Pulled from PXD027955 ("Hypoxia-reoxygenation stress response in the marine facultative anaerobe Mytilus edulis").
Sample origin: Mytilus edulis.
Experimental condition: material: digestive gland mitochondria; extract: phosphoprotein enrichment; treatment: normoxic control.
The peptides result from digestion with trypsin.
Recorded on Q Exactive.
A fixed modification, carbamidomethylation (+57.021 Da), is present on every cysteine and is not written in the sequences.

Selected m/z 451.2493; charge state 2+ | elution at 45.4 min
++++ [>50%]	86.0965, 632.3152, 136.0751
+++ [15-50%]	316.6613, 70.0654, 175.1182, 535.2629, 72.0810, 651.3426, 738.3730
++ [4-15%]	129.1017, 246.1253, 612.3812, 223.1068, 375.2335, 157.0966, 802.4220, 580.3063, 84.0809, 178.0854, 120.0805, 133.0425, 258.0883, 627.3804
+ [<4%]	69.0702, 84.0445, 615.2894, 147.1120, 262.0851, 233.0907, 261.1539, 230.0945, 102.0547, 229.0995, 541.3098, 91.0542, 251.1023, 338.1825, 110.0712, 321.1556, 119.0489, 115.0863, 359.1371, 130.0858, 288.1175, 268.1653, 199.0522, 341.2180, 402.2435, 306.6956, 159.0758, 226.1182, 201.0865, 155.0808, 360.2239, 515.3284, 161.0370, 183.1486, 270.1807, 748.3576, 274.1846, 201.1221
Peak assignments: 70.07: P immonium, 72.08: V immonium, 86.10: L/I immonium, 129.10: a2, 133.04: C(cam) immonium, 157.10: b2, 175.12: y1, 201.12: internal TV, 230.09: internal PC-CO, 258.09: internal PC, 262.09: internal CT, 268.17: internal GIP, 270.18: b3, 274.18: y2, 316.66: y5++, 359.14: internal PCT, 375.23: y3, 535.26: y4, 615.29: y5-NH3, 632.32: y5, 802.42: y7
Rank 1: VGIPCTVR (99%)
Formula: C38H68N12O11S
Calculated monoisotopic mass: 900.4851 Da
Precursor error: -1.2 ppm
Bonds covered: 7 of 7
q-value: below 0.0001
Source protein: SLC8A (MEDL_51639, A0A8S3U1S0)
Neutral mass: 900.484 Da
Order taken from the database: none